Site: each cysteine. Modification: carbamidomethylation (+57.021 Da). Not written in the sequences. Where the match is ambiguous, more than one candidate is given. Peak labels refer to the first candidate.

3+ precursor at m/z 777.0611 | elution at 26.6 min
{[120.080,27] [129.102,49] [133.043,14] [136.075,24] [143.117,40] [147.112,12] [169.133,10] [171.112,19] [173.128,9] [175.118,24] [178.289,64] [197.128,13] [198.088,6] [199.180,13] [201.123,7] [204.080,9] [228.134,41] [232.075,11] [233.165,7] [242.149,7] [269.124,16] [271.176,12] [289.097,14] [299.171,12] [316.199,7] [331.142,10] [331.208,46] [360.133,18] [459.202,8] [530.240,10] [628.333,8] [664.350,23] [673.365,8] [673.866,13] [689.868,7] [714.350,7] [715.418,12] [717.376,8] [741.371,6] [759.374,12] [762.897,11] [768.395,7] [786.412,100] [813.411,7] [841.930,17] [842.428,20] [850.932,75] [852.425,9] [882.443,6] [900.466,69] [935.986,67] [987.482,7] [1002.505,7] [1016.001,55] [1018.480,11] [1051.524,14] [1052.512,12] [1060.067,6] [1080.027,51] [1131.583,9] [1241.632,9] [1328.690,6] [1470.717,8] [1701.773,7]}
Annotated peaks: 175.118 is y1+ +R, 331.208 is y3+ +GV, 715.418 is y6+ +RLD, 673.365 is y12++, 786.412 is y14++ +PE, 850.932 is y15++ +E, 900.466 is y16++ +V, 935.986 is y17++ +A, 1016.001 is y18++ +C, 1051.524 is y19++ +A, 1080.027 is y20++ +G, 171.112 is b2+ +AV, 228.134 is b3+ +G, 299.171 is b4+ +A, 459.202 is b5+ +C, 530.240 is b6+ +A, 1328.690 is y12-NH3+, 841.930 is y15-H2O++, 842.428 is y15-NH3++, 143.117 is a2+, 271.176 is a4+, 204.080 is int(AC-CO), 232.075 is int(AC), 289.097 is int(GAC), 331.142 is int(CAV), 360.133 is int(GACA), 133.043 is immonium C(cam)
Call: AVGACAVEPESMAIIDRLDGVR
Confidence: near certain, 99%
Modified residues: only the fixed ones
Calculated monoisotopic mass: 2328.1566 Da
Backbone bonds with an ion: 11 of 21
Protein match: Outer dynein arm-docking complex subunit 2 (Odad2, B2RY50)
Location: 813-834
Neutral mass: 2328.161 Da

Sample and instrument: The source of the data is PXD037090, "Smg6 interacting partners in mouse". Sample origin: Mus musculus. The study asks how the NMD endonuclease SMG6 acts in male germ cells and whether it links to the chromatoid body and the piRNA pathway. Testis lysates from adult mice were immunoprecipitated with anti-SMG6, anti-SMG7 or rabbit IgG control, and the bound proteins were identified by mass spectrometry. Sample details: material: chromatoid body from testis; genotype: Smg6 germ-cell conditional knockout (Ngn3-Cre); extract: DDX4 immunoprecipitation (chromatoid body isolation). Peptides were generated by digestion with trypsin. Spectra from LTQ Orbitrap Elite, fragmentation method HCD.